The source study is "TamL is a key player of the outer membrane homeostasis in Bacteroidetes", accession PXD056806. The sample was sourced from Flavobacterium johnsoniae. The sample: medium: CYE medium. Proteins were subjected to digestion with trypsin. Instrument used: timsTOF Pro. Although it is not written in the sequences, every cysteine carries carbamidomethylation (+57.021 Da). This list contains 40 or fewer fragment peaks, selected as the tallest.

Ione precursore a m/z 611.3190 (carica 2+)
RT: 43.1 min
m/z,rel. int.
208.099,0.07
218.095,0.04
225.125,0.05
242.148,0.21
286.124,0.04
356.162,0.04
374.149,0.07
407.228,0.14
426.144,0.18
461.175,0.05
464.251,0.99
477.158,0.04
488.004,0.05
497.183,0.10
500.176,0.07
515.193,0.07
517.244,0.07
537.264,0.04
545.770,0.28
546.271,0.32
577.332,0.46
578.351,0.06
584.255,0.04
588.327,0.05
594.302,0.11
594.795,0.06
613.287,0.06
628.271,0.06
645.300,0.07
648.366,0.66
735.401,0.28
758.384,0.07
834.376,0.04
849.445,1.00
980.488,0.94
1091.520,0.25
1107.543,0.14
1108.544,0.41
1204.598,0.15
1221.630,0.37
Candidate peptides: {"IQMNSAIGPYK": 0.99}
Mods: none; Calculated mass: 1220.6223 Da; Precursor mass error: +0.9 ppm; Share of listed intensity explained: 81%; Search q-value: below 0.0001
Fragment assignments: b2-NH3 (225.125), b2 (242.148), b3-NH3 (356.162), int. QMN (374.149), y3 (407.228), y4 (464.251), y10-H2O^2 (545.770), y10-H2O^2 M+1 (546.271), y5 (577.332), b6-NH3 (628.271), b6 (645.300), y6 (648.366), y7 (735.401), b7 (758.384), y8 (849.445), y9 (980.488), y10-NH3 (1091.520), y10 (1108.544), prec (1221.630)